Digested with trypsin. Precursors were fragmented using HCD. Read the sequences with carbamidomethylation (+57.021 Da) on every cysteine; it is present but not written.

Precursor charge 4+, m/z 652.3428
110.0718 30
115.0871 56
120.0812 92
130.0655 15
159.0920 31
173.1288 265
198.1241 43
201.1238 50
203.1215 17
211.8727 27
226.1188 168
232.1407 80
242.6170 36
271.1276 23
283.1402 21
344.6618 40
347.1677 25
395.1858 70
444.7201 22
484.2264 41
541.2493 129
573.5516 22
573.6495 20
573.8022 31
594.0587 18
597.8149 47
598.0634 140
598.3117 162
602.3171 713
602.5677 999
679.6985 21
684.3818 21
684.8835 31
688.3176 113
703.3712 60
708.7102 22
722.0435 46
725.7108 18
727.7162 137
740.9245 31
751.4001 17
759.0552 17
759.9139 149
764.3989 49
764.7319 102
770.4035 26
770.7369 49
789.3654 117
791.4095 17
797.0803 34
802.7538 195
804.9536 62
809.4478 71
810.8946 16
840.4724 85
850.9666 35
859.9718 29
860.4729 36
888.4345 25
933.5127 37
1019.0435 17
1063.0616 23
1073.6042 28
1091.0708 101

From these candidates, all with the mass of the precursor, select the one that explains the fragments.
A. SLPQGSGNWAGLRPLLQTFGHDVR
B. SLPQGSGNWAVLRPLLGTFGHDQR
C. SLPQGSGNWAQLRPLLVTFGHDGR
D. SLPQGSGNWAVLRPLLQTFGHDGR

Choose C, SLPQGSGNWAQLRPLLVTFGHDGR.

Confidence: 0.90
Interpreted peaks:
110.0718 → immonium H
120.0812 → immonium F
159.0920 → immonium W
173.1288 → a2
201.1238 → b2
232.1407 → y2
242.6170 → y4^2
271.1276 → y5^2
283.1402 → internal PQG
344.6618 → y6^2
347.1677 → y3
395.1858 → y7^2
444.7201 → y8^2
484.2264 → y4
541.2493 → y5
597.8149 → y11-17^2
602.3171 → y22^4
602.5677 → y22^4+i
679.6985 → y18^3
684.3818 → y12^2
684.8835 → y12^2+i
688.3176 → y6
708.7102 → y19^3
727.7162 → y20^3
740.9245 → y13^2
770.4035 → y21^3
770.7369 → y21^3+i
789.3654 → y7
802.7538 → y22^3
804.9536 → y14^2
840.4724 → y15^2
850.9666 → b16-18^2
859.9718 → b16^2
860.4729 → b16^2+i
888.4345 → y8
933.5127 → y16^2
1019.0435 → y18^2
1091.0708 → y20^2